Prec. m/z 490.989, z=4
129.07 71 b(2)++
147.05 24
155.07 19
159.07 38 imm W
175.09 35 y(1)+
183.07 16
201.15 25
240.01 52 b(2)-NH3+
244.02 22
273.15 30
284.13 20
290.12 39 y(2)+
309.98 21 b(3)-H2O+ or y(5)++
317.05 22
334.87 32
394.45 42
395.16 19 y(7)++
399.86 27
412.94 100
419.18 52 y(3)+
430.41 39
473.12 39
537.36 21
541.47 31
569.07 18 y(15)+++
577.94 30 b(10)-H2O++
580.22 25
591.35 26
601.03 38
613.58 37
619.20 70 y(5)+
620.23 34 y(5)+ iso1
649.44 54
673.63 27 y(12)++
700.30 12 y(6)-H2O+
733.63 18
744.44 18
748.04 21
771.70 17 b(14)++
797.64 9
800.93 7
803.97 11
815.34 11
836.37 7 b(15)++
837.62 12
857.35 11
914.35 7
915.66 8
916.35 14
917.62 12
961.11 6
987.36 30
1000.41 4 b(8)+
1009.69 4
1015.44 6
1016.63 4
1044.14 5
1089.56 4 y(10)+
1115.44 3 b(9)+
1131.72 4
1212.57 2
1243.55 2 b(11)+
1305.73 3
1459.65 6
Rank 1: QQATWKEKDGAVEAEDR [99%]
Mods: none | Chemical formula: C82H129N25O31 | Matched intensity: 38% | Cleavages seen: 11 of 16 | Measured neutral mass: 1959.927 Da | Order taken from the database: A3-W5, K6-E7, E13-A14

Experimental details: Proteolytic enzyme: trypsin. Fragmentation was carried out by HCD, with Orbitrap Fusion as the instrument. Fragment m/z values are accurate only to about 0.5.